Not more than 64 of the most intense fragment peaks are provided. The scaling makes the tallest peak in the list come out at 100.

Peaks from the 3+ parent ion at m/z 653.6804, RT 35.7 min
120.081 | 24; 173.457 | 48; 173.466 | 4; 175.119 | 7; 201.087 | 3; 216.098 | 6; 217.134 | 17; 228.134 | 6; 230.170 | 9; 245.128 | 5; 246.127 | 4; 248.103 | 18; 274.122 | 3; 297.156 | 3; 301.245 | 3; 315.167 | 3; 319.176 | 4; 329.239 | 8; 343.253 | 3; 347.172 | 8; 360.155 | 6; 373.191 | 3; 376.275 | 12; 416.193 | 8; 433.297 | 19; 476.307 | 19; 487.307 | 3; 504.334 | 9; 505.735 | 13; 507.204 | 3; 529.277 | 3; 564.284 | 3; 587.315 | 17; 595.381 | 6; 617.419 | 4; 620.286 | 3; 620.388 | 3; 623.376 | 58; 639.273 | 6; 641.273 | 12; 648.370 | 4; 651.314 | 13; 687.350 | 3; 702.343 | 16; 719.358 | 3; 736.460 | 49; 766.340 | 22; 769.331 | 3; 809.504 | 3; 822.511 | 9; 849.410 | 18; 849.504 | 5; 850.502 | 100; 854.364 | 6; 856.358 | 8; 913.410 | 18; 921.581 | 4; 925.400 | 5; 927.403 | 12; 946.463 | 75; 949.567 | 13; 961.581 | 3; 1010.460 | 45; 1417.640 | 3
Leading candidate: (tmt)-VFFLNVPFDSIM(ox)ER (prob. 99%)
Mods: a TMT 6/10/11-plex tag on the N-terminus and oxidation on M12
Chemical formula: C89[13C]4H140N19[15N]O24S
Calculated monoisotopic mass: 1958.0175 Da
Error: +1.0 ppm
Bonds covered: 11 of 13
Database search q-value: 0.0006
Protein's organism: Homo sapiens
Neutral mass: 1958.019 Da
Order not shown by the fragments: I11-E13
Ions assigned: 850.502 = b5; 946.463 = y8-CH4SO; 623.376 = b3; 736.460 = b4; 1010.460 = y8; 120.081 = Imm-F; 766.340 = y6; 476.307 = b2; 913.410 = y7; 849.410 = y7-CH4SO; 217.134 = int. PF-CO; 587.315 = y5-CH4SO; 702.343 = y6-CH4SO; 949.567 = b6; 651.314 = y5; 505.735 = y8^2; 822.511 = a5; 230.170 = whole tag; 329.239 = b1; 175.119 = y1; 595.381 = a3; 360.155 = int. PFD; 228.134 = int. LN; 245.128 = int. PF; 921.581 = a6; 301.245 = a1; 564.284 = y4

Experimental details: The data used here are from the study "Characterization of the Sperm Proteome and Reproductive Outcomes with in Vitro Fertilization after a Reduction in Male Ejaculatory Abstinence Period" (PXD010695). The sample analysed here came from Homo sapiens. Conditions of this sample: material: sperm from semen; clinical group: normal. The protein sample was treated with trypsin for digestion. Spectra from Orbitrap Fusion, fragmentation method HCD.